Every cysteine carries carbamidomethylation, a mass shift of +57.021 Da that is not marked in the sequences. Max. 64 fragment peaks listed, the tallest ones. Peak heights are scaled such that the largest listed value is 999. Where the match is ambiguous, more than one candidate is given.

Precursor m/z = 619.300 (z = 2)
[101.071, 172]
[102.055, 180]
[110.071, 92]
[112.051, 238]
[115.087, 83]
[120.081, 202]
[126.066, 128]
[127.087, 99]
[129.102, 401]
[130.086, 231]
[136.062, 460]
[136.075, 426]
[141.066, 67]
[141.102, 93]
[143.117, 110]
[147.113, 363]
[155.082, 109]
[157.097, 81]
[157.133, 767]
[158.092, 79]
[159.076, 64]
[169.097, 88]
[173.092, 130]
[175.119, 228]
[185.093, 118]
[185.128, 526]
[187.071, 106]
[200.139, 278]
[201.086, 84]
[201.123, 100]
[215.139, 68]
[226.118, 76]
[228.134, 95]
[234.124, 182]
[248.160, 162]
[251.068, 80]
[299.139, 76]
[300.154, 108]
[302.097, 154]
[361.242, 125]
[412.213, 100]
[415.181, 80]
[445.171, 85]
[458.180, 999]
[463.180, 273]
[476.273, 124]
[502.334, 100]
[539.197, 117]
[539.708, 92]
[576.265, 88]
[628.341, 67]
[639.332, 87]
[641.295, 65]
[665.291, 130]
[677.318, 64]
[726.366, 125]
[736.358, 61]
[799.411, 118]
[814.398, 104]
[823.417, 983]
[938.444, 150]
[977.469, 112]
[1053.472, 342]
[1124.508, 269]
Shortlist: {"IADDPSYDLTK": "very strong"}
PTMs: none
Calculated monoisotopic mass: 1236.5874 Da
Intensity explained: 53%
Bonds covered: 10 of 10
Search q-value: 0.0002
Protein match: Uncharacterized protein (D9Q98_005660, A0A9D4TMD6)
Protein's organism: Chlorella vulgaris
Neutral mass: 1236.585 Da
Assigned peaks:
y1-18 129.10
y1-17 130.09
immonium Y 136.08
y1 147.11
int(PS-28) 157.10
a2 157.13
int(AD-28) 159.08
int(PS) 185.09
b2 185.13
int(AD) 187.07
int(LT) 215.14
y2 248.16
b3 300.15
int(ADD) 302.10
y3 361.24
y7^2+ 412.21
b4 415.18
int(DPSY) 463.18
y4 476.27
int(PSYDL) 576.27
y5 639.33
y6 726.37
y7 823.42
y8 938.44
y9 1053.47
y10 1124.51

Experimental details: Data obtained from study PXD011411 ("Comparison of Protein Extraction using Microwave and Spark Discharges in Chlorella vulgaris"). Taxonomy: Chlorella vulgaris. Conditions of this sample: material: whole cells; treatment: spark discharge; extract: pellet; time: directly processed. Protein cleavage by trypsin. Mass spectrometer: Q Exactive. Fragmentation method: HCD.